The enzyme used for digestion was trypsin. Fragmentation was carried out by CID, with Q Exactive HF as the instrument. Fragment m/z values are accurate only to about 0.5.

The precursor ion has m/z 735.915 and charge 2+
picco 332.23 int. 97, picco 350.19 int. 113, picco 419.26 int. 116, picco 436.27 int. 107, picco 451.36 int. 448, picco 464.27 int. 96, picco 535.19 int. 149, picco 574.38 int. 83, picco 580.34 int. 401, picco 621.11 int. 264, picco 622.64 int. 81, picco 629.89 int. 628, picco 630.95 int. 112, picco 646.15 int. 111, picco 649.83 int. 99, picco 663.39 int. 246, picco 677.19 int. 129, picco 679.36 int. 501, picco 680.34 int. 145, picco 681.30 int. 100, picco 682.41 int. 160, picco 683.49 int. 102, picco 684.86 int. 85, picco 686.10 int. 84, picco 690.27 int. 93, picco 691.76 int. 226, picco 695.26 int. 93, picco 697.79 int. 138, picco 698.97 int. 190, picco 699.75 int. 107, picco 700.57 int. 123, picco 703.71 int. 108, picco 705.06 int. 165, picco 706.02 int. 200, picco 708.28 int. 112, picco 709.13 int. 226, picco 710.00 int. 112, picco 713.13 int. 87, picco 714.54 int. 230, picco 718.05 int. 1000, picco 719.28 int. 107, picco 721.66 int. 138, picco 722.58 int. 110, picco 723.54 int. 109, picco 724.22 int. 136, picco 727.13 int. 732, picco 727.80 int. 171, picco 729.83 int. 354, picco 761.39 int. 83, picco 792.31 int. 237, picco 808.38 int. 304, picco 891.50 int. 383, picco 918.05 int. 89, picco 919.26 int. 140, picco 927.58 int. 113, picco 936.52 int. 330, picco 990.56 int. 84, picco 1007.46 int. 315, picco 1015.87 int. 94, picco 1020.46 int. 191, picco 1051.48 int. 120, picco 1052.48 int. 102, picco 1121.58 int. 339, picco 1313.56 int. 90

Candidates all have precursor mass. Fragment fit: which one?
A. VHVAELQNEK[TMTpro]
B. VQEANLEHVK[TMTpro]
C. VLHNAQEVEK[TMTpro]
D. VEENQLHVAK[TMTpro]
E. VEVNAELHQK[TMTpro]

Result: C, VLHNAQEVEK[TMTpro].

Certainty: 99%
Peaks accounted for: p-H2O++ 727.13 | y8++ 629.89 | y3 679.36 | y1 451.36 | y2 580.34 | b8 891.50 | y7 1121.58 | y5 936.52 | y6 1007.46 | y4 808.38 | b6 663.39 | b7 792.31 | b9 1020.46 | b5 535.19 | y3 13C 680.34 | b3 350.19 | a4 436.27 | b3-H2O or b6++ 332.23 | b4 464.27